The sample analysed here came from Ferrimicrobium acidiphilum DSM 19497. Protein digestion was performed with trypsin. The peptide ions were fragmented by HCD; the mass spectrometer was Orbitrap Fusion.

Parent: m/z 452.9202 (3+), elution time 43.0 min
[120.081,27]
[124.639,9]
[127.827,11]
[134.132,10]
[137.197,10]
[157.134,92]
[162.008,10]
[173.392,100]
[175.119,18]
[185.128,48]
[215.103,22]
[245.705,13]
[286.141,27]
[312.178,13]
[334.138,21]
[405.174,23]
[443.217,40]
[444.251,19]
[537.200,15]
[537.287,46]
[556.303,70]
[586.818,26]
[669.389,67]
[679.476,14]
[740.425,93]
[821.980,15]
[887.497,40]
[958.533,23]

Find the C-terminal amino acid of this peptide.
R = arginine.

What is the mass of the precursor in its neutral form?
1355.739 Da, obtained as 3 × (m/z − 1.00728).

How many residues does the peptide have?
The peptide is 12 residues long.

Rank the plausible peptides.
ALVDAFALLMHR, 99%

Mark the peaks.
120.081,imm. F
157.134,a2
175.119,y1
185.128,b2
215.103,int VD
286.141,int VDA
312.178,y2
334.138,int DAF
443.217,y3
444.251,y7²⁺
537.287,y9²⁺
556.303,y4
586.818,y10²⁺
669.389,y5
740.425,y6
887.497,y7
958.533,y8

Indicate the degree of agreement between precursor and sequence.
The calculated value is m/z 452.9201, and the resulting error is +0.3 ppm.